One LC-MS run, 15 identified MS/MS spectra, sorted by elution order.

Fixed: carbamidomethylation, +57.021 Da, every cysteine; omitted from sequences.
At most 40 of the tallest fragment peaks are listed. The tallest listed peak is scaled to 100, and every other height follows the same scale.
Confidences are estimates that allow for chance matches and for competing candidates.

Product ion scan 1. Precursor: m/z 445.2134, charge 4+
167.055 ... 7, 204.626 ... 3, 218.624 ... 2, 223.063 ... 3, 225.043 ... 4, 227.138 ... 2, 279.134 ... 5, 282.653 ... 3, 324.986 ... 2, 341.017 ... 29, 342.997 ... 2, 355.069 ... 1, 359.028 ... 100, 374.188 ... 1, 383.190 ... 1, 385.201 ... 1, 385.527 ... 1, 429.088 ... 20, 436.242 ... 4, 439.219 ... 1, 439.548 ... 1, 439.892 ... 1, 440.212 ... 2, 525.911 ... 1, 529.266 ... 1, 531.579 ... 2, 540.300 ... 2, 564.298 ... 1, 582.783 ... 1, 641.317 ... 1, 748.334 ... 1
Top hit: GKPSEDHCILQHSNR
Conf.: probable
Fragment ions: {"531.579": "y13^3+", "748.334": "y12^2+", "582.783": "y9^2+", "641.317": "y5"}

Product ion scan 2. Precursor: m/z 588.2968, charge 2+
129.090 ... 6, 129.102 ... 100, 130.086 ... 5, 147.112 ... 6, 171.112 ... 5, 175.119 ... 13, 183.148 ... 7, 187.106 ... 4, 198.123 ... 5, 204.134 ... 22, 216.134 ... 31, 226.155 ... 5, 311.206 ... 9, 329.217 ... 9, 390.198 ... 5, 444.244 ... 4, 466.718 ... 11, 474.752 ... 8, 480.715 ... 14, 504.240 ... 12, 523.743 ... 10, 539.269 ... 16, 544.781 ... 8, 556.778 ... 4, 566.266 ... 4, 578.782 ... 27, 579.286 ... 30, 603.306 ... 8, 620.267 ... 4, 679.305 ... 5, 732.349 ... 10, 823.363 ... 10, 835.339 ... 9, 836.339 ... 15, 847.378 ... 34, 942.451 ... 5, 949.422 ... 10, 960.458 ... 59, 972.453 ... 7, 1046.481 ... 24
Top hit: SKLDEVNADGK
Conf.: confident
Fragment ions: {"129.102": "y1-H2O", "960.458": "y9", "847.378": "y8", "216.134": "b2", "204.134": "y2", "504.240": "y5", "732.349": "y7", "329.217": "b3", "311.206": "b3-H2O", "544.781": "y10^2+", "603.306": "y6", "972.453": "b9", "147.112": "y1", "390.198": "y4", "198.123": "b2-H2O", "130.086": "y1-NH3", "942.451": "y9-H2O", "187.106": "y2-NH3", "444.244": "b4"}

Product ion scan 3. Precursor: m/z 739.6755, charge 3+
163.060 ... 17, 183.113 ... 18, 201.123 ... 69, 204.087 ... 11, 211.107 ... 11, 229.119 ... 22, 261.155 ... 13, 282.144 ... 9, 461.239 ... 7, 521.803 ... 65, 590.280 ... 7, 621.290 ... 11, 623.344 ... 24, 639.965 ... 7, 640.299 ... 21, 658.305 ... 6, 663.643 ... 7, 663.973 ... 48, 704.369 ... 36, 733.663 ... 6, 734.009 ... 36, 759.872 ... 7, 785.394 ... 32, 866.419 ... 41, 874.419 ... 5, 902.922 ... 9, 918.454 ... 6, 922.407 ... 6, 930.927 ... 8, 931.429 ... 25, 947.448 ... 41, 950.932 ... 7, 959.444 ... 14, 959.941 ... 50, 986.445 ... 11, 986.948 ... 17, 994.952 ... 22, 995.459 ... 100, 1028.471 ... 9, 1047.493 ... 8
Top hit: EVAGGGNDENKVEAEKEAENK
Conf.: probable
Fragment ions: {"201.123": "a2", "734.009": "precursor-NH3^3+", "229.119": "b2", "994.952": "y19^2+", "986.948": "y19-NH3^2+ 13C", "959.444": "y18^2+", "261.155": "y2", "986.445": "y19-NH3^2+", "211.107": "b2-H2O", "282.144": "b3-H2O", "1047.493": "y9", "930.927": "y17^2+", "950.932": "y18-NH3^2+", "590.280": "y5", "663.643": "y19^3+", "461.239": "y4", "639.965": "y18^3+", "922.407": "y17-NH3^2+", "918.454": "y8", "733.663": "precursor-H2O^3+"}

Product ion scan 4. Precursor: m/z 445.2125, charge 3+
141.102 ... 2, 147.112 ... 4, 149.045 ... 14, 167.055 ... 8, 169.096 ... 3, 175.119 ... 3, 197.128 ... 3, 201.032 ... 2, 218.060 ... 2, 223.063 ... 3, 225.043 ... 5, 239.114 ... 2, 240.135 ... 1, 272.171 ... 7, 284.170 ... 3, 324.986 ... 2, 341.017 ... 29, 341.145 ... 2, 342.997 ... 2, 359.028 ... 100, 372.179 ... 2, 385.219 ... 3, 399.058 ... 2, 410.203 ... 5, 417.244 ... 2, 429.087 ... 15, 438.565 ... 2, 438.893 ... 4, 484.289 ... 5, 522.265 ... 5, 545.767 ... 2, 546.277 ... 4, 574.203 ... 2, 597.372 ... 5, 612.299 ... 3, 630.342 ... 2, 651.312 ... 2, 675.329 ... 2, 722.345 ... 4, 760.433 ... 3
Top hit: GCNNQYLVTHK
Conf.: probable
Fragment ions: {"597.372": "y5", "484.289": "y4", "147.112": "y1", "385.219": "y3", "760.433": "y6", "284.170": "y2", "218.060": "b2", "574.203": "b5"}

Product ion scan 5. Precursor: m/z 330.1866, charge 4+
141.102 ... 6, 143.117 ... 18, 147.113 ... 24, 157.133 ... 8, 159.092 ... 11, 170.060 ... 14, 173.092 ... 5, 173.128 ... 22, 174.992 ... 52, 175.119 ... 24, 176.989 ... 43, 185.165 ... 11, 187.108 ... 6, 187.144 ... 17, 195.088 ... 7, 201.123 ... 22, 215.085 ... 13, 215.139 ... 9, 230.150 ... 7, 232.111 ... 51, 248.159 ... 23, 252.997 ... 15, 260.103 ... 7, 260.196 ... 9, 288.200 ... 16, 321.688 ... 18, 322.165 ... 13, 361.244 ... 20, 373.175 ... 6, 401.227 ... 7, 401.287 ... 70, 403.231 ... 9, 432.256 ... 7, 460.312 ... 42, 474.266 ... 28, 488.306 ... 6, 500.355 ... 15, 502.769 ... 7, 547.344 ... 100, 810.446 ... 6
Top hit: TLVGHALHNDLK
Conf.: probable
Fragment ions: {"147.113": "y1", "187.144": "a2", "215.139": "b2", "260.196": "y2", "502.769": "y9^2+", "810.446": "y7"}

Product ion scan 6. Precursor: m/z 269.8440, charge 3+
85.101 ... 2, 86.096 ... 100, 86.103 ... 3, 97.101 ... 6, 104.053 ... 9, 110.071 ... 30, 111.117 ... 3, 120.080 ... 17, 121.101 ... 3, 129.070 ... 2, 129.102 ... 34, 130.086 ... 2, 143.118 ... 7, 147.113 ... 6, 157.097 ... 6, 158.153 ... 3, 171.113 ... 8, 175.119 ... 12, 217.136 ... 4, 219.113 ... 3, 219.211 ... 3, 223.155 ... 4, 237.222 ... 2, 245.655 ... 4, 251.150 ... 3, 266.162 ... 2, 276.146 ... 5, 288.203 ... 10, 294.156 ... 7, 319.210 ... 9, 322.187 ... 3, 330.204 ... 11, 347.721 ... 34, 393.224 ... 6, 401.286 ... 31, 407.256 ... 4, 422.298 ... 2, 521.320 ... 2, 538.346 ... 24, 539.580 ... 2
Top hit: IGVHLIR
Conf.: confident
Fragment ions: {"86.096": "imm(L/I)", "129.102": "internal GV-CO", "347.721": "y6^2+", "401.286": "y3", "110.071": "imm(H)", "538.346": "y4", "175.119": "y1", "288.203": "y2", "319.210": "y5^2+", "171.113": "b2", "294.156": "internal GVH", "143.118": "a2", "157.097": "internal GV", "223.155": "internal HL-CO", "251.150": "internal HL", "521.320": "y4-NH3"}

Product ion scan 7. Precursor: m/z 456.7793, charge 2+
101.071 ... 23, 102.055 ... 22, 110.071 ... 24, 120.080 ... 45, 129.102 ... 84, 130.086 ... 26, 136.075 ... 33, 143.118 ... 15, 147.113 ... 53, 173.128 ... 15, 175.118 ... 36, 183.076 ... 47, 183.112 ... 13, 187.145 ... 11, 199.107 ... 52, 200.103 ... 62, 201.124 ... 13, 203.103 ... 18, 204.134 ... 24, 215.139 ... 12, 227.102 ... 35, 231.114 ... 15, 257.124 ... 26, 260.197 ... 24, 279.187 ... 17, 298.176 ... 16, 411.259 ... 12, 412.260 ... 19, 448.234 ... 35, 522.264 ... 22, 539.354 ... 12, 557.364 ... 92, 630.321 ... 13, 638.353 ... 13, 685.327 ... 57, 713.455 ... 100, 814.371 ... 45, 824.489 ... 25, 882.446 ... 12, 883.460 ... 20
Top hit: AQGVPTVLK
Conf.: confident
Fragment ions: {"713.455": "y7", "557.364": "y5", "129.102": "y1-H2O", "200.103": "b2", "147.113": "y1", "199.107": "internal PT", "183.076": "b2-NH3", "130.086": "y1-NH3", "257.124": "b3", "824.489": "y8-NH3", "260.197": "y2", "101.071": "imm(Q)", "279.187": "y5^2+", "298.176": "internal VPT", "173.128": "internal TV-CO", "183.112": "internal TV-H2O", "201.124": "internal TV", "539.354": "y5-H2O", "411.259": "internal PTVL"}

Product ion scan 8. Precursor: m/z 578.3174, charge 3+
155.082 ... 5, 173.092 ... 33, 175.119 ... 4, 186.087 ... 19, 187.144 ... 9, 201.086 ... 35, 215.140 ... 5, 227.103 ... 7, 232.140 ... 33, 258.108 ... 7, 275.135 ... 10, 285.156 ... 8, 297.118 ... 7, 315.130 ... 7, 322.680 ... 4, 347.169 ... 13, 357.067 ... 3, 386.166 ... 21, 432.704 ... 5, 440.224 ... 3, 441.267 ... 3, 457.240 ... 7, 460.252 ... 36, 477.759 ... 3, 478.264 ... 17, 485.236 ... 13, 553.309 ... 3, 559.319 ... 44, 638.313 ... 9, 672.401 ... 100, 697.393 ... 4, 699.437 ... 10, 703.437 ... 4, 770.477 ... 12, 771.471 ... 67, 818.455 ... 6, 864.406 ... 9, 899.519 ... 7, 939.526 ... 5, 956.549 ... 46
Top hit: IVHAGCPEVAGPTLLAK
Conf.: probable
Fragment ions: {"770.477": "y8", "699.437": "y7", "864.406": "b8", "638.313": "b6", "432.704": "b8^2+"}
Further peaks fit a co-eluting peptide: AEGQVLVLDGR, charge 2, m/z 578.82; its peaks: y1 175.119, b2 201.086, y2 232.140, b3 258.108, y3 347.169, b4 386.166, y4 460.252, b5 485.236, y5 559.319, y6 672.401, b7 697.393, y7 771.471, y9 956.549

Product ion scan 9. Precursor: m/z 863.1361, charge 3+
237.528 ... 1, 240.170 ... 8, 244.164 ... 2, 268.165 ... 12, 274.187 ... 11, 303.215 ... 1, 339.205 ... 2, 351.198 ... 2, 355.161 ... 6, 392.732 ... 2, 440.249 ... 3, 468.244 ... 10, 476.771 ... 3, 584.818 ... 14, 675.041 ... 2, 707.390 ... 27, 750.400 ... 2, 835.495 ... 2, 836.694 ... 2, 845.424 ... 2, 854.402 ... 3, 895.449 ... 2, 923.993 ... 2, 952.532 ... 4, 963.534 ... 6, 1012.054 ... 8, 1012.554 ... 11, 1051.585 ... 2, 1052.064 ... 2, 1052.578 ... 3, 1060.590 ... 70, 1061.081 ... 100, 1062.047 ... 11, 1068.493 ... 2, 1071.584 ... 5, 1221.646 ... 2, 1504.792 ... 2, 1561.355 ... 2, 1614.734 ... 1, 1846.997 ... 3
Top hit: AEPGIPPPPRAPAPAPPGTVTQVDVR
Conf.: probable
Fragment ions: {"1060.590": "y21^2+", "584.818": "y11^2+", "268.165": "internal PGI", "1012.554": "b10", "274.187": "y2", "468.244": "b5", "1012.054": "y20^2+", "355.161": "b4", "963.534": "y19^2+", "1071.584": "y10", "440.249": "a5", "1052.064": "y21-NH3^2+", "1051.585": "y21-H2O^2+", "750.400": "b16-NH3^2+", "1504.792": "y15", "1221.646": "y12-H2O"}

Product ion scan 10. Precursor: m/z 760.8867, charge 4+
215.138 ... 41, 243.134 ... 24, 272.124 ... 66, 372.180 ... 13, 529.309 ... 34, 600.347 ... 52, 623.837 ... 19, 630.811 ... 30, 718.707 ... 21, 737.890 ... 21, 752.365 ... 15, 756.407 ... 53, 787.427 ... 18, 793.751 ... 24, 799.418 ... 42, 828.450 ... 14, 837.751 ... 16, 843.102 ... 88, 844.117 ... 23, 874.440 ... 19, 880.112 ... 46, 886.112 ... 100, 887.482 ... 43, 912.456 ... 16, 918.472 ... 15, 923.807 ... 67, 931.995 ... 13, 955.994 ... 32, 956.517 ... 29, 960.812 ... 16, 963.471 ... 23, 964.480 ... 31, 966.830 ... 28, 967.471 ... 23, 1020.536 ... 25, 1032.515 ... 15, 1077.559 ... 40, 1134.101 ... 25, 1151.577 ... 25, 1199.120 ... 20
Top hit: AAELEMELNEHSLVIDTLKEVDETRR
Conf.: probable
Fragment ions: {"886.112": "y22^3+", "843.102": "y21^3+", "923.807": "y23^3+", "272.124": "b3", "756.407": "y19^3+", "887.482": "y15^2+", "799.418": "y20^3+", "215.138": "internal TL", "1077.559": "y18^2+", "966.830": "y24^3+", "1134.101": "y19^2+", "1020.536": "y17^2+", "243.134": "internal EL", "718.707": "y18^3+", "737.890": "y12^2+", "623.837": "y10^2+", "787.427": "y13^2+"}

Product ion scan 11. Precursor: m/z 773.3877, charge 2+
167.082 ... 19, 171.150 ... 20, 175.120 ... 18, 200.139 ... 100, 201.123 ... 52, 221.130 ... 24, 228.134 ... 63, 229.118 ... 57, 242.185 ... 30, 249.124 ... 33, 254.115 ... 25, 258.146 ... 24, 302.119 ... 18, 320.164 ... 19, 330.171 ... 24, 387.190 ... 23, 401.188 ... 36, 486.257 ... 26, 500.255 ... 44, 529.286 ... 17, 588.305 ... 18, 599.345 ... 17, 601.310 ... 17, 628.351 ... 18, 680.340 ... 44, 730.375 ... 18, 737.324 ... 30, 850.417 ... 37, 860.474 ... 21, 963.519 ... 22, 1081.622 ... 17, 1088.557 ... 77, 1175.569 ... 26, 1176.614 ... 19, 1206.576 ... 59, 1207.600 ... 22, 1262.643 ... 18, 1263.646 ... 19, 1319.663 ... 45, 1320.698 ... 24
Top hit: VSPSSPMDAWILSR
Conf.: probable
Fragment ions: {"1088.557": "y9", "680.340": "y12^2+", "1175.569": "y10", "860.474": "y7", "1263.646": "y11 13C", "175.120": "y1", "588.305": "y10^2+", "1262.643": "y11"}

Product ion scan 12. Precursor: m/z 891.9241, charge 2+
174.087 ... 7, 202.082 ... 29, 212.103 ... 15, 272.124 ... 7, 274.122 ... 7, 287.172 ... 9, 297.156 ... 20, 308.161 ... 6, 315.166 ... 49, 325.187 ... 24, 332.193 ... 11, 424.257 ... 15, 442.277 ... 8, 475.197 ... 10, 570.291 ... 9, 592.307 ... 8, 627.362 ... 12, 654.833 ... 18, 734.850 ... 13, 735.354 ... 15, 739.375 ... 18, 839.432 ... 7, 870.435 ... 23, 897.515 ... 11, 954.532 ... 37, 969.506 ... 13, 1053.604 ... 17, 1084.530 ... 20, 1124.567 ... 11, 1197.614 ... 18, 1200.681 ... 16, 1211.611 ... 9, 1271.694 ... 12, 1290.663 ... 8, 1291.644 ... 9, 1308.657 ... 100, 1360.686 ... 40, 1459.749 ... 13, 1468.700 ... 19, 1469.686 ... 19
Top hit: NSLCPSGTNIFNSLMK
Conf.: probable
Fragment ions: {"1308.657": "y12", "315.166": "b3", "202.082": "b2", "297.156": "b3-H2O", "1468.700": "y13", "654.833": "y12^2+", "739.375": "y6", "735.354": "y13^2+ 13C", "734.850": "y13^2+", "1124.567": "y10", "475.197": "b4", "1291.644": "y12-NH3", "287.172": "a3", "570.291": "internal PSGTNI", "1211.611": "y11", "1290.663": "y12-H2O", "592.307": "y5", "274.122": "internal LC", "174.087": "a2"}
Further peaks fit a co-eluting peptide: NPLVYLDVGADGQPLGR, charge 2, m/z 892.47; its peaks: b2 212.103, b3 325.187, b4 424.257, y4 442.277, y10 969.506, y11 1084.530, y12 1197.614, y13 1360.686, y14 1459.749

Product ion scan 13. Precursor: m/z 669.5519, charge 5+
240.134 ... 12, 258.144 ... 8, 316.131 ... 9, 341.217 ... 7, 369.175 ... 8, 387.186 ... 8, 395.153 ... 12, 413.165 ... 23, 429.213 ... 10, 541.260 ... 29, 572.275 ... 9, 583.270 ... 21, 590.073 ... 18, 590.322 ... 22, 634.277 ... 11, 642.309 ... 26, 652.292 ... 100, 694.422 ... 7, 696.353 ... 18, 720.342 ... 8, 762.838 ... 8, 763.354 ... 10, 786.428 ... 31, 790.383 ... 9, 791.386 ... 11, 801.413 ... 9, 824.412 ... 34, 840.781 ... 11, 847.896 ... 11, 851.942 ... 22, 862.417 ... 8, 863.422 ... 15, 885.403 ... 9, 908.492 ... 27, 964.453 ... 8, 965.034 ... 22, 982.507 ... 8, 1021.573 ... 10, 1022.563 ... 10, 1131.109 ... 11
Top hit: LPEADGIQYPSMLLLTADHDDRVVPLHSLK
Conf.: probable
Fragment ions: {"824.412": "b8", "786.428": "y21^3+", "908.492": "y16^2+", "413.165": "internal PEAD", "965.034": "y17^2+", "851.942": "y15^2+", "583.270": "b6", "696.353": "b7", "840.781": "y22^3+", "1021.573": "y18^2+", "429.213": "internal PSML", "316.131": "internal PSM", "801.413": "y14^2+", "694.422": "y6"}

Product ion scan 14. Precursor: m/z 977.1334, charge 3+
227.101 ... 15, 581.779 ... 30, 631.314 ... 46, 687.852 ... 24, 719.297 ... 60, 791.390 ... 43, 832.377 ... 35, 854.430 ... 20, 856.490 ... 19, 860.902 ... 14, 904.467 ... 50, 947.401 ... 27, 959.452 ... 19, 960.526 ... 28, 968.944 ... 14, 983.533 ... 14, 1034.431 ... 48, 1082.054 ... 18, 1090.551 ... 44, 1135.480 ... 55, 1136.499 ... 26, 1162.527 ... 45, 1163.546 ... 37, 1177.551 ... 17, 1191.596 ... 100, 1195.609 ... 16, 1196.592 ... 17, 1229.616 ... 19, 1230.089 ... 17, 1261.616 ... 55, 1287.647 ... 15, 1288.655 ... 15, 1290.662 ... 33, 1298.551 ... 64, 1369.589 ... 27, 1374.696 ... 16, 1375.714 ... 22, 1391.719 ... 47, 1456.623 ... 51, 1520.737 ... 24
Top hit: YAETHQVYGLVLVSAYTSDLGDENER
Conf.: probable
Fragment ions: {"1298.551": "y11", "719.297": "y6", "1135.480": "y10", "1261.616": "b11", "1456.623": "y13", "1034.431": "y9", "631.314": "b11^2+", "832.377": "y7", "581.779": "b10^2+", "947.401": "y8", "1369.589": "y12", "687.852": "b12^2+", "1374.696": "b12"}

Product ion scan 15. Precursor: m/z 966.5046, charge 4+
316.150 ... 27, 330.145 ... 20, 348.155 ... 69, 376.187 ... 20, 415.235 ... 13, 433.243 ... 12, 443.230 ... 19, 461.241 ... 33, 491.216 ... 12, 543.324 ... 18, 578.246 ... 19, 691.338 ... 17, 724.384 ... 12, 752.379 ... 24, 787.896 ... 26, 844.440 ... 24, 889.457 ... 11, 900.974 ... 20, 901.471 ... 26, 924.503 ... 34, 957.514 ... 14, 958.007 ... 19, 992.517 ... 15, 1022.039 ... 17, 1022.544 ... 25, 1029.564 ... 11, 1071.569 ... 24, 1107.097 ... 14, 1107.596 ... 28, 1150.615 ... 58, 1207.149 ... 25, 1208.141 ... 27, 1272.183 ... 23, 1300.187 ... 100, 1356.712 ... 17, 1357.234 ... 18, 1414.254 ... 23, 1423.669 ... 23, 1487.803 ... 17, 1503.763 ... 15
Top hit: EAFIISDLFDIGELSAVELLLAGEHQQPHFPGLTR
Conf.: confident
Fragment ions: {"1300.187": "y24^2+", "348.155": "b3", "1150.615": "y21^2+", "924.503": "y8", "461.241": "b4", "1107.596": "y20^2+ 13C", "316.150": "internal ISD", "901.471": "y16^2+ 13C", "787.896": "y14^2+", "1022.544": "y18^2+ 13C", "1207.149": "y22^2+", "844.440": "y15^2+", "752.379": "y13^2+", "1071.569": "y19^2+", "1414.254": "y26^2+", "900.974": "y16^2+", "330.145": "b3-H2O", "376.187": "internal DLF", "958.007": "y17^2+ 13C", "443.230": "b4-H2O", "543.324": "y5", "1356.712": "y25^2+", "1487.803": "y27^2+", "1022.039": "y18^2+", "1503.763": "y13", "1107.097": "y20^2+", "957.514": "y17^2+", "415.235": "internal FPGL", "491.216": "internal DLFD", "433.243": "a4", "889.457": "b8"}

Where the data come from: Species: Cricetulus griseus. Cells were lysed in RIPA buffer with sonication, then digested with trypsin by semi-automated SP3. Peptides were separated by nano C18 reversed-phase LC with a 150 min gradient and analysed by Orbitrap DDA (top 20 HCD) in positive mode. The sample: strain: CHO-K1 (monoclonal antibody producing); material: cells; medium: SFM-II; treatment: 37 °C (no shift). Proteins were digested with trypsin. Instrument and fragmentation method: Orbitrap Eclipse, HCD.